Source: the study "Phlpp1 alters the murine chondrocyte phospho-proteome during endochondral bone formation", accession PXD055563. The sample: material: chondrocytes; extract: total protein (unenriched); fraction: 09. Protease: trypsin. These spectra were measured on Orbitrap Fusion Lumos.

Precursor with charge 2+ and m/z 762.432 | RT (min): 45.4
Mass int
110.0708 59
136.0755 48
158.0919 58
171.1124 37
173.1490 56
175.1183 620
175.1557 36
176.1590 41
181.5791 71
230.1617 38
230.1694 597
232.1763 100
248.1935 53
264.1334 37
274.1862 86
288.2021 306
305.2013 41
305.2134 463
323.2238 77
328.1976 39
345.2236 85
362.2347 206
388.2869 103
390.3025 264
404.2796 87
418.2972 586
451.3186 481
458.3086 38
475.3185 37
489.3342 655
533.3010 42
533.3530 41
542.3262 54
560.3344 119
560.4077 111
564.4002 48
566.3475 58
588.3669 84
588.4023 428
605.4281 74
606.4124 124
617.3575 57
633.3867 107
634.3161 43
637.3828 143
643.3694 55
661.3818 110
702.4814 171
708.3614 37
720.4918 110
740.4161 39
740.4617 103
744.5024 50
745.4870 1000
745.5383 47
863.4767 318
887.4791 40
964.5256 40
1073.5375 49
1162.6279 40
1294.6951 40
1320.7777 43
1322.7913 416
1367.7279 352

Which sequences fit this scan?
[TMTpro]-GPTTPEADK[TMTpro]
Match confidence: very strong, 99%

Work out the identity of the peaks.
y1 451.3186 | y2 566.3475 | y3 637.3828 | y5 863.4767 | y6 964.5256 | y8 1162.6279 | b1 362.2347 | b3 560.3344 | b4 661.3818 | b6 887.4791 | b8 1073.5375 | b3-H2O 542.3262 | b4-H2O 643.3694 | a4 633.3867 | intact tag 305.2134

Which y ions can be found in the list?
y1, y2, y3, y5, y6 and y8.

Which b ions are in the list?
b1, b3, b4, b6 and b8.